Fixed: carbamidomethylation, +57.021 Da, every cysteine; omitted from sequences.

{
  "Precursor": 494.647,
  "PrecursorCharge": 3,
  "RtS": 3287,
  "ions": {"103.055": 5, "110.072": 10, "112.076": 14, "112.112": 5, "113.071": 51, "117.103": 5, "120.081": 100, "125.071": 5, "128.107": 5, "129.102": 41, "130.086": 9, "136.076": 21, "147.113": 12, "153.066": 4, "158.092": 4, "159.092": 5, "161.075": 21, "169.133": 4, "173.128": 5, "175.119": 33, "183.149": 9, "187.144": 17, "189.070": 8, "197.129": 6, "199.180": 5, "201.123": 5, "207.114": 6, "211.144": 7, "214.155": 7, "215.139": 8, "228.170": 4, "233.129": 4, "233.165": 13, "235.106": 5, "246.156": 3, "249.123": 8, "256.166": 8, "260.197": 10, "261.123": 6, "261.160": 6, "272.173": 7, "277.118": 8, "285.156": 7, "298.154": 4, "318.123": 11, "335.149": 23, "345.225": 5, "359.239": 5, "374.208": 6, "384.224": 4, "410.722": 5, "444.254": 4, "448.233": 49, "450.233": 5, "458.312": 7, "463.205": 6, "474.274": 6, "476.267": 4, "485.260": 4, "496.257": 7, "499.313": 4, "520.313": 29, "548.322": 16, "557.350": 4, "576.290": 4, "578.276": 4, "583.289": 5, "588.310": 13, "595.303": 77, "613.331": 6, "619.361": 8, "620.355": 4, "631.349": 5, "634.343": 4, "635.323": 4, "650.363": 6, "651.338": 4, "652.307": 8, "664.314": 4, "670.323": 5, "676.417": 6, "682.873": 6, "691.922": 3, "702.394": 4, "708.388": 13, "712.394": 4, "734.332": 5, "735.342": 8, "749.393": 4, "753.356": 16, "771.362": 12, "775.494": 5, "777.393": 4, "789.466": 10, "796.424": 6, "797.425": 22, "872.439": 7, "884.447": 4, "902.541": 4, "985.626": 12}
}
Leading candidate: VK[Formyl]QLPLVKPYLR
Reliability: very low
Other possibilities: [Formyl]-VKQLPLVKPYLR (very low)
These differ only in where the modification sits.
Neutral mass: 1480.919 Da
Fragment annotation (best match): Y immonium (136.08), y1-NH3 (158.09), y1 (175.12), a2 (228.17), b2 (256.17), b6-H2O²⁺ (345.23), b3 (384.22), y4 (548.32), y5 (676.42), y11²⁺ (691.92), y6 (775.49), y8 (985.63)

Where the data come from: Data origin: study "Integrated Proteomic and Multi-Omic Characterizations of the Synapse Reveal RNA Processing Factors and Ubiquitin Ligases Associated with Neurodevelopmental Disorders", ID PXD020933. Species listed for the study: Homo sapiens and Mus musculus. PSD fractionation (sucrose/Triton/deoxycholate) or antibody immunoprecipitation from cortex lysate; SDS-PAGE, gel slices trypsin-digested, peptides extracted, stage-tip desalting; nanoLC (EASY-nLC1200) on Q Exactive Plus Orbitrap. Sample conditions: strain: hiPSC-derived induced neurons; material: induced neurons; time: 3 weeks; extract: postsynaptic density fraction. Digestion was done with trypsin. The data were collected using HCD fragmentation.